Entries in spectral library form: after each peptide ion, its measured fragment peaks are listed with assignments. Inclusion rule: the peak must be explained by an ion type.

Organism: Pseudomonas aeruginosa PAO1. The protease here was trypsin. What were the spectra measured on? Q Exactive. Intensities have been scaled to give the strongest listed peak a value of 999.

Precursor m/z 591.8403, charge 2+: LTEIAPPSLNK
MZ 84.045 INT 22 <immonium E-H2O>
MZ 84.081 INT 78 <immonium K-NH3>
MZ 86.097 INT 689 <immonium L/I>
MZ 102.055 INT 58 <immonium E>
MZ 129.102 INT 104 <y1-H2O>
MZ 141.102 INT 21 <AP-CO internal>
MZ 147.113 INT 33 <y1>
MZ 157.134 INT 21 <IA-CO internal>
MZ 169.097 INT 24 <AP internal>
MZ 185.092 INT 20 <PS internal>
MZ 185.128 INT 42 <IA internal>
MZ 187.144 INT 188 <a2>
MZ 197.128 INT 255 <b2-H2O>
MZ 201.124 INT 12 <SL internal>
MZ 203.103 INT 28 <TE-CO internal>
MZ 213.087 INT 29 <TE-H2O internal>
MZ 215.139 INT 225 <b2>
MZ 231.097 INT 96 <TE internal>
MZ 243.133 INT 48 <EI internal>
MZ 261.156 INT 34 <y2>
MZ 298.175 INT 24 <PSL internal>
MZ 326.171 INT 270 <b3-H2O>
MZ 328.191 INT 94 <y6²⁺>
MZ 344.181 INT 239 <b3>
MZ 353.182 INT 11 <APPS internal>
MZ 374.240 INT 23 <y3>
MZ 415.219 INT 114 <TEIA internal>
MZ 429.271 INT 36 <a4>
MZ 457.265 INT 34 <b4>
MZ 500.308 INT 21 <a5>
MZ 510.297 INT 19 <b5-H2O>
MZ 528.301 INT 21 <b5>
MZ 558.324 INT 118 <y5>
MZ 637.366 INT 76 <y6-H2O>
MZ 638.349 INT 43 <y6-NH3>
MZ 655.377 INT 999 <y6>
MZ 708.401 INT 27 <y7-H2O>
MZ 709.393 INT 22 <y7-NH3>
MZ 726.414 INT 392 <y7>
MZ 839.500 INT 118 <y8>
MZ 950.531 INT 25 <y9-H2O>
MZ 968.538 INT 110 <y9>
Posterior probability: 0.99